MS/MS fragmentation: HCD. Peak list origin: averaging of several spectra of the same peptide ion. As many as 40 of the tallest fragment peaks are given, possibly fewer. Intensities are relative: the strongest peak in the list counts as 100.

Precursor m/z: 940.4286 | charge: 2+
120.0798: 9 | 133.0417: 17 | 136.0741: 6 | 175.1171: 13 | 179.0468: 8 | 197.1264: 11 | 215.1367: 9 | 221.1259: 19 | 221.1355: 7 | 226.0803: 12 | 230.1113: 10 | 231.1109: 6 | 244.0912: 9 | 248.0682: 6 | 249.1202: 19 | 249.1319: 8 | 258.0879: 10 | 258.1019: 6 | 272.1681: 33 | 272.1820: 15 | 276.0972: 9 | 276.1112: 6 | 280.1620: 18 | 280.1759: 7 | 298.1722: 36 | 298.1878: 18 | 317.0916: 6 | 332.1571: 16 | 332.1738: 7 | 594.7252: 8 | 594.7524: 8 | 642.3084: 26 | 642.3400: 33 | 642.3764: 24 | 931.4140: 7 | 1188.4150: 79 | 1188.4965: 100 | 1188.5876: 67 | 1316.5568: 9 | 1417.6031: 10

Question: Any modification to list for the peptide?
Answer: Yes. Modification list: carbamidomethylation on C8, carbamidomethylation on C9 and carbamidomethylation on C12.

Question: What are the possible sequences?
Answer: LTTFTQPC[+57.0215]C[+57.0215]EPC[+57.0215]LPR
Reliability: 0.99

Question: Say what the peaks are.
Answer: {"y1": 175.12, "y5": 642.34, "y7": 931.41, "y9": 1188.50, "y9²⁺": 594.75, "y10": 1316.56, "y11": 1417.60, "b2": 215.14, "b2-H2O": 197.13, "imm(F)": 120.08, "imm(C(cam))": 133.04}

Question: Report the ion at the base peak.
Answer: Identity of m/z 1188.4965: y9 - the last 9 residues (PCCEPCLPR), charge 1+.

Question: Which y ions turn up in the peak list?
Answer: y1, y5, y7, y9, y10 and y11.

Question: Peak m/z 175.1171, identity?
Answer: The signal at m/z 175.1171 is annotated y1: the last residue (R), charge 1+.